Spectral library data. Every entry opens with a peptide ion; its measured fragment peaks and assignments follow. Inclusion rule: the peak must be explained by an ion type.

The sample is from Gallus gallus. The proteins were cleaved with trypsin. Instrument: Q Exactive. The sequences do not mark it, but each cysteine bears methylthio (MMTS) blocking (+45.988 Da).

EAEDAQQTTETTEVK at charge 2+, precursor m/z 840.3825
• [102.055, 453] a1
• [147.112, 742] y1
• [173.092, 390] a2
• [183.077, 504] b2-18
• [187.072, 140] internal DA
• [201.087, 487] b2
• [246.181, 1000] y2
• [357.213, 240] y3-18
• [427.150, 723] b4-18
• [476.273, 261] y4
• [706.363, 222] y6
• [908.457, 944] y8
• [1019.491, 409] y9-17
• [1036.516, 797] y9
• [1147.553, 367] y10-17
• [1164.575, 534] y10
• [1235.612, 318] y11
• [1350.634, 286] y12
Match probability: 0.99